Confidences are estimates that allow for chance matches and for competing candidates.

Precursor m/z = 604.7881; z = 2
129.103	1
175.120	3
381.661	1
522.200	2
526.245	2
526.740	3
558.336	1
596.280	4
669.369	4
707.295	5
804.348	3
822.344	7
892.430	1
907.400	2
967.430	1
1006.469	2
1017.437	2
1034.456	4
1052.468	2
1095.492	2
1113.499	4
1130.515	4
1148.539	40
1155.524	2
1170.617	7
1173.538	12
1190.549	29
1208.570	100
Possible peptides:
  IQGANEAIAQR with a calcium ion in place of two protons (+37.947 Da) (unlocalised): 0.40
  something else: 0.60
Measured neutral mass: 1207.562 Da
Interpreted peaks:
129.103	1 (unassigned)
175.120	3 (y1+)
381.661	1 (unassigned)
522.200	2 (unassigned)
526.245	2 (unassigned)
526.740	3 (unassigned)
558.336	1 (y5+)
596.280	4 (precursor-NH3++)
669.369	4 (unassigned)
707.295	5 (unassigned)
804.348	3 (unassigned)
822.344	7 (y7-NH3+)
892.430	1 (unassigned)
907.400	2 (unassigned)
967.430	1 (y9+)
1006.469	2 (a10+)
1017.437	2 (b10-NH3+)
1034.456	4 (b10+)
1052.468	2 (unassigned)
1095.492	2 (y10+)
1113.499	4 (unassigned)
1130.515	4 (unassigned)
1148.539	40 (unassigned)
1155.524	2 (unassigned)
1170.617	7 (unassigned)
1173.538	12 (unassigned)
1190.549	29 (unassigned)
1208.570	100 (precursor+)

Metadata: Recorded for this sample: organism: Cuerna striata; material: spermatostyles (pooled from several males); extract: SDS-PAGE gel slice, in-gel tryptic digest; fraction: gel slice 2. Digestion of the proteins employed trypsin. Spectra from Orbitrap Fusion Lumos.